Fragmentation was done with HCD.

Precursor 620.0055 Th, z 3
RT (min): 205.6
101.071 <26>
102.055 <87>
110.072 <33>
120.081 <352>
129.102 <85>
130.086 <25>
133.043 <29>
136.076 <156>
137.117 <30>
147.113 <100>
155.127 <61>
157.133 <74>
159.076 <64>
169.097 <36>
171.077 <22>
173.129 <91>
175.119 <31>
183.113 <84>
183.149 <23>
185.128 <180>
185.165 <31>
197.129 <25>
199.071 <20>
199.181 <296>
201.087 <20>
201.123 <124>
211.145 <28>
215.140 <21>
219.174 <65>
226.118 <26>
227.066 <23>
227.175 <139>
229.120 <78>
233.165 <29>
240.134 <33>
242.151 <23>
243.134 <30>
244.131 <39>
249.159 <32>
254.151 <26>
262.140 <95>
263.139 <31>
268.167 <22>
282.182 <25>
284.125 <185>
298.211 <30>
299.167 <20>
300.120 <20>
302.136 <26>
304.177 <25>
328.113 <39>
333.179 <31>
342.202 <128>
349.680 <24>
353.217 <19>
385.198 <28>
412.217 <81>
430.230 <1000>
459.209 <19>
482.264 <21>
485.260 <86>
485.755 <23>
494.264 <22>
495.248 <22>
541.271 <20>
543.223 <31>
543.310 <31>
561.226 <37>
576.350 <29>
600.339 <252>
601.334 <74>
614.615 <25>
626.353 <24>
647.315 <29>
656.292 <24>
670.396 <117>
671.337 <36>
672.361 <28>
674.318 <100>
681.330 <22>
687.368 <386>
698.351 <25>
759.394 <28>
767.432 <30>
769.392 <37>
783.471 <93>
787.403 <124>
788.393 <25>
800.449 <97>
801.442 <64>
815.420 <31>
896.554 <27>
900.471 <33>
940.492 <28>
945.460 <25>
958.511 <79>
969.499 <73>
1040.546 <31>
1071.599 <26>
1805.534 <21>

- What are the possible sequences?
  ILDLC[Carbamidomethyl]TALSALSGIPADK (0.99)

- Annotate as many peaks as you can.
  y4 at 430.230, y7 at 687.368, a2 at 199.181, y6 at 600.339, internal-PAD at 284.125, internal-AL at 185.128, b2 at 227.175, b3 at 342.202, internal-LS at 201.123, b7 at 787.403, y1 at 147.113, y8 at 800.449, y2 at 262.140, internal-LS-CO at 173.129, y1-H2O at 129.102, internal-LS-H2O at 183.113, y4-H2O at 412.217, y10 at 958.511, internal-LD at 229.120, internal-AL-CO at 157.133, b9-H2O at 969.499, internal-SA at 159.076, y2-H2O at 244.131, b7-H2O at 769.392, internal-PA at 169.097, b8 at 900.471, y5 at 543.310, y3 at 333.179, b10-H2O at 1040.546, immonium C(cam) at 133.043, internal-IP at 211.145, y10-H2O at 940.492, y11 at 1071.599, y1-NH3 at 130.086, internal-IPA at 282.182, b6-H2O at 698.351, internal-IP-CO at 183.149, internal-GIP at 268.167

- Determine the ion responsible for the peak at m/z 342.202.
  m/z 342.202 is identified as b3, representing the first 3 residues (ILD), charge 1+.

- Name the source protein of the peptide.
  Ubiquitin carboxyl-terminal hydrolase 15 (USP15, Q9Y4E8), residues 502 to 519.

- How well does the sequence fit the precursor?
  Referenced to the computed m/z of 620.0045, the error is +1.6 ppm.